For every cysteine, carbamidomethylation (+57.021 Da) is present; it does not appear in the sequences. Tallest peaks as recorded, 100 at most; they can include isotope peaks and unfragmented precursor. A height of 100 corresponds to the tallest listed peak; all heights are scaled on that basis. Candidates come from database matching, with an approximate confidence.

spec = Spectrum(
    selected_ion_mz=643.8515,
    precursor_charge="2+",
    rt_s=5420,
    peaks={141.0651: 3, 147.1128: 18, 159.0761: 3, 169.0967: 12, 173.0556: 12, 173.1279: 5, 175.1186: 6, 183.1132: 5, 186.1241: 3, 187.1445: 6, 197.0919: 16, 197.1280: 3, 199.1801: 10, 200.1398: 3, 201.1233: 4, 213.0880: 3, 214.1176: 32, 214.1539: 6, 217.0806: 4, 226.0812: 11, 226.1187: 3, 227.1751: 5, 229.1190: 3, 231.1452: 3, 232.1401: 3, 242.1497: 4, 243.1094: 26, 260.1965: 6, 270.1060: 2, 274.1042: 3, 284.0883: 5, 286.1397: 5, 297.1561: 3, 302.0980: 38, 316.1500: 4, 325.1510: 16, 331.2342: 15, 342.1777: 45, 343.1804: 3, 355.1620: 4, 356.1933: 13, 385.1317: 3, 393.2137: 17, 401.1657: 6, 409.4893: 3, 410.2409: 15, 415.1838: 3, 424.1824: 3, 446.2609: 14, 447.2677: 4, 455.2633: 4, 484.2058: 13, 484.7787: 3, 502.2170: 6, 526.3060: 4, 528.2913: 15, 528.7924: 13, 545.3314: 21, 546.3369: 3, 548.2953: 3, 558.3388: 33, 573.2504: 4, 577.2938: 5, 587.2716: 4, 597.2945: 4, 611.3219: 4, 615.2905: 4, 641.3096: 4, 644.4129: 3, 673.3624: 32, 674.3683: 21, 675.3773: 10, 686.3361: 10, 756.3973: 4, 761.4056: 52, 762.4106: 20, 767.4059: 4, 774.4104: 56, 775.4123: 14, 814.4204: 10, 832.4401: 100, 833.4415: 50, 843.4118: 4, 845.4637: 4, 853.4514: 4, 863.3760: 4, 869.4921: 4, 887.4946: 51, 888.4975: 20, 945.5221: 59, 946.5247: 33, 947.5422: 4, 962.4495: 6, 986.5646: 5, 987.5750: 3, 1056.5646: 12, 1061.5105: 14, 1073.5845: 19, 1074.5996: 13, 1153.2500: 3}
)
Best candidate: VNQLASEVN[Deamidated]ALK - near certain, 99%
Chemical formula: C55H95N15O20
Precursor error: +0.5 ppm
Cleavages seen: 9 of 11
Protein match: Flagellar motor switch protein FliG C-terminal domain-containing protein (B9G79_14110, A0A1Z3NB04)
Residues: 199-210
Protein's organism: Bdellovibrio bacteriovorus
Observed mass: 1285.688 Da
What each peak is: int. AS-H2O 141.07; y1 147.11; int. AS 159.08; a2 186.12; b2-NH3 197.09; int. EV-CO 201.12; b2 214.12; int. QL-CO 214.15; int. SE 217.08; int. EV 229.12; int. QL 242.15; int. NQ 243.11; y2 260.20; int. VN[Deamidated]A 286.14; int. SEV 316.15; b3-NH3 325.15; y3 331.23; b3 342.18; b3 M+1 343.18; int. NQL 356.19; int. EVN[Deamidated]A 415.18; y4 446.26; y4 M+1 447.27; b4 455.26; b5 526.31; y10-H2O²⁺ 528.29; y10-H2O²⁺ M+1 528.79; y5 545.33; y5 M+1 546.34; y7 761.41; y7 M+1 762.41; y8 832.44; y8 M+1 833.44; y9 945.52; y9 M+1 946.52; y10-NH3 1056.56; y10 1073.58

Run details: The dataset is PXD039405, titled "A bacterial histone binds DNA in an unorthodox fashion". Sample conditions: organism: Bdellovibrio bacteriovorus; material: cells; extract: whole cell extract; method: Q Exactive, HCD, 120 min gradient. The protein sample was treated with trypsin for digestion. Fragmentation was carried out by HCD.